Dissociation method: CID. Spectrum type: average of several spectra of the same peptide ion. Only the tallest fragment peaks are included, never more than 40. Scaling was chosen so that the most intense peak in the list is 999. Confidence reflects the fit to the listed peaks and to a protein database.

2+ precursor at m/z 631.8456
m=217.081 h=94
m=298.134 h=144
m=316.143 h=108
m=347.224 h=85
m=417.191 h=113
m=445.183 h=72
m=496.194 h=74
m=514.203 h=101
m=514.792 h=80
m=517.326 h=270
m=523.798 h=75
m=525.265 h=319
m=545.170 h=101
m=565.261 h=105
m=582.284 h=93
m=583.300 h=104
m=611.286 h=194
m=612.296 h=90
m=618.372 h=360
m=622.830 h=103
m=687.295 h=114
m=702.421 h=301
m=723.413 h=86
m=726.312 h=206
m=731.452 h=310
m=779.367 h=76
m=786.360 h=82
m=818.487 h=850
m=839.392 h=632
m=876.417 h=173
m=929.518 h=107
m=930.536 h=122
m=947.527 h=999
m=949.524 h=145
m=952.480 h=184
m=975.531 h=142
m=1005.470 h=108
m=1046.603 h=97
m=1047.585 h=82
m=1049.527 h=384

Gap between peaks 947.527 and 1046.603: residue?
Here the gap is 99.076, a match for valine (V) with its residue mass of 99.068.

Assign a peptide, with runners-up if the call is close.
N[+0.9840]TVESITGIISK
How sure: 99%
Next best: none

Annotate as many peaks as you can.
* 947.527 = y9
* 818.487 = y8
* 618.372 = y6
* 731.452 = y7
* 517.326 = y5
* 298.134 = b3-H2O
* 930.536 = y9-H2O iso1
* 417.191 = a4
* 316.143 = b3
* 929.518 = y9-H2O
* 622.830 = prec-H2O(2+)
* 514.203 = b5-H2O
* 1046.603 = y10
* 217.081 = b2
* 347.224 = y3
* 514.792 = y10-H2O(2+)
* 523.798 = y10(2+)
* 445.183 = b4

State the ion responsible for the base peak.
The identity of the m/z 947.527 peak is y9: the last 9 residues (ESITGIISK), charge 1+.

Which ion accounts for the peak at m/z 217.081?
m/z 217.081, ion b2, the first 2 residues (NT), charge 1+.